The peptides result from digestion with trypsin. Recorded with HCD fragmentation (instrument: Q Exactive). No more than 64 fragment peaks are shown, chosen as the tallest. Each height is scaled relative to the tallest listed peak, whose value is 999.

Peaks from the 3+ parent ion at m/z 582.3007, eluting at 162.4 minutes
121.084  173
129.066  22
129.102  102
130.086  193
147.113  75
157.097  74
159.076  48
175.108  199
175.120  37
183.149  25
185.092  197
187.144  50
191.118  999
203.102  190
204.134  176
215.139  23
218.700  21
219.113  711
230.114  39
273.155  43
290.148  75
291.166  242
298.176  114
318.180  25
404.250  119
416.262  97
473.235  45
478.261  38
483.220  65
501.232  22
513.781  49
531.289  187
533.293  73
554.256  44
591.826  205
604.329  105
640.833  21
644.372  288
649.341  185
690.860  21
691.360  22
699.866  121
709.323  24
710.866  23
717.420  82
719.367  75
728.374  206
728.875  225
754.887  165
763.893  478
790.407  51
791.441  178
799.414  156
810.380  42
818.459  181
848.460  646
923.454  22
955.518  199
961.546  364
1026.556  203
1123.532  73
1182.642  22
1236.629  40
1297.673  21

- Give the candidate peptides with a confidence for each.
  FAAGTN[Deamidated]GIAHTLADLSGK (98%)

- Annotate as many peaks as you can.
  y1 147.113, y2 204.134, y3 291.166, y4 404.250, y12 1182.642, y12^2 591.826, y13 1297.673, y13^2 649.341, y14^2 699.866, y15^2 728.374, y16^2 763.893, y17^2 799.414, b2 219.113, b3 290.148, y1-H2O 129.102, y1-NH3 130.086, y3-H2O 273.155, y13-NH3^2 640.833, y14-H2O^2 690.860, y16-H2O^2 754.887, y17-H2O^2 790.407, a2 191.118, int(AG) 129.066, int(GT) 159.076, int(TL-CO) 187.144, int(TL) 215.139, int(AGT) 230.114, y14-H2O^2 M+1 691.360, y15^2 M+1 728.875